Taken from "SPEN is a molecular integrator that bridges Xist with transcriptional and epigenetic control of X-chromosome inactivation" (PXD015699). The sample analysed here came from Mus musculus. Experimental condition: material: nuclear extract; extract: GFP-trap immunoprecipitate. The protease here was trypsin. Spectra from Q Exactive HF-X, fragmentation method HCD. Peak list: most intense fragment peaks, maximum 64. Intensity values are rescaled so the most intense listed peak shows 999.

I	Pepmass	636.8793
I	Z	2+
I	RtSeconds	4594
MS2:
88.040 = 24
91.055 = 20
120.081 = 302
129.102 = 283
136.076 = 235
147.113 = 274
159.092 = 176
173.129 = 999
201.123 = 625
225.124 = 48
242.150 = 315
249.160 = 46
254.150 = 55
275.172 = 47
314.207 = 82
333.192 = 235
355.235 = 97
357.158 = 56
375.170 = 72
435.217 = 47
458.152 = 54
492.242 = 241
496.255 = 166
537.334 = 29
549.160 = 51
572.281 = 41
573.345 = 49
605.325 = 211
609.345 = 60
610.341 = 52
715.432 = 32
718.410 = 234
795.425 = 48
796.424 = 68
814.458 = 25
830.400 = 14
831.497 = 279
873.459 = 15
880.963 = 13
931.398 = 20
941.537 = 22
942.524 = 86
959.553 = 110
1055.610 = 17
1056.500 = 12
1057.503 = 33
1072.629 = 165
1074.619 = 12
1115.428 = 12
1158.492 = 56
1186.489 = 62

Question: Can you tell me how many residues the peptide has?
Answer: Number of residues: 12.

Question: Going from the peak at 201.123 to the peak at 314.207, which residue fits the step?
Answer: For a gap of 113.084, the match is leucine or isoleucine (L/I), with residue mass 113.084.

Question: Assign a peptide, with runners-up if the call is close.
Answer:
- TVLQLLLGNSSK | secure, 99%

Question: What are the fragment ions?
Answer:
m/z 173.129: a2
m/z 201.123: b2
m/z 242.150: internal LQ
m/z 129.102: y1-H2O
m/z 831.497: y8
m/z 147.113: y1
m/z 492.242: y5
m/z 718.410: y7
m/z 605.325: y6
m/z 1072.629: y10
m/z 959.553: y9
m/z 355.235: internal LQL
m/z 942.524: y9-NH3
m/z 314.207: b3
m/z 435.217: y4
m/z 537.334: b5-H2O
m/z 941.537: y9-H2O
m/z 1055.610: y10-NH3